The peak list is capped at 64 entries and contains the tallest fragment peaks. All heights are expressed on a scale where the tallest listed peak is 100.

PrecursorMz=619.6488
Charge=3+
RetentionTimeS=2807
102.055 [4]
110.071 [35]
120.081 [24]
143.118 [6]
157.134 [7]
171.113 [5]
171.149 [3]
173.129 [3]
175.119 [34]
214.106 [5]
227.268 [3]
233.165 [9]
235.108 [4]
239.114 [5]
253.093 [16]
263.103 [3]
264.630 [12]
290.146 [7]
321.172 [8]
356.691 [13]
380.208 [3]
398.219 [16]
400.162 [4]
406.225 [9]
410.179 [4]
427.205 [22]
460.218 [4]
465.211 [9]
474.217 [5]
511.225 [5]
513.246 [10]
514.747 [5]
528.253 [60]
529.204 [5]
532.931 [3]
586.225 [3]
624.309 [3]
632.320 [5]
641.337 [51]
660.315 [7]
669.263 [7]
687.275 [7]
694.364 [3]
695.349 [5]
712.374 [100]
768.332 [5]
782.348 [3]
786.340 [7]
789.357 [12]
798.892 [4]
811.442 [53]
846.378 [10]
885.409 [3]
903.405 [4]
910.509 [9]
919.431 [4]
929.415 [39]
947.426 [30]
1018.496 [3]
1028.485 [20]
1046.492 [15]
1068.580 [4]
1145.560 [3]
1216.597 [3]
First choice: FLHDFEGTVVAITHDR
Estimated probability: 0.99
Mods: none | Chemical formula: C84H125N23O25 | Calculated monoisotopic mass: 1855.9217 Da | Mass error: +1.5 ppm | Intensity explained: 92% | Cleavages seen: 14 of 15 | Measured neutral mass: 1855.925 Da | Residues whose order the peaks leave open: F1-L2
Peaks accounted for: 175.119 -> y1+ | 290.146 -> y2+ | 427.205 -> y3+ | 214.106 -> y3++ | 528.253 -> y4+ | 264.630 -> y4++ | 641.337 -> y5+ | 321.172 -> y5++ | 712.374 -> y6+ | 356.691 -> y6++ | 811.442 -> y7+ | 406.225 -> y7++ | 910.509 -> y8+ | 1068.580 -> y10+ | 798.892 -> y14++ | 532.931 -> y14+++ | 398.219 -> b3+ | 513.246 -> b4+ | 660.315 -> b5+ | 789.357 -> b6+ | 846.378 -> b7+ | 947.426 -> b8+ | 474.217 -> b8++ | 1046.492 -> b9+ | 1145.560 -> b10+ | 1216.597 -> b11+ | 410.179 -> y3-NH3+ | 511.225 -> y4-NH3+ | 624.309 -> y5-NH3+ | 694.364 -> y6-H2O+ | 695.349 -> y6-NH3+ | 380.208 -> b3-H2O+ | 929.415 -> b8-H2O+ | 465.211 -> b8-H2O++ | 1028.485 -> b9-H2O+ | 514.747 -> b9-H2O++ | 233.165 -> a2+ | 632.320 -> a5+ | 919.431 -> a8+ | 1018.496 -> a9+ | 143.118 -> int VA-CO | 171.113 -> int VA | 235.108 -> int DF-CO | 239.114 -> int TH | 253.093 -> int HD | 263.103 -> int DF | 400.162 -> int HDF | 529.204 -> int HDFE | 102.055 -> E immonium | 110.071 -> H immonium | 120.081 -> F immonium

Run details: The digestion used trypsin. Fragmentation type: HCD.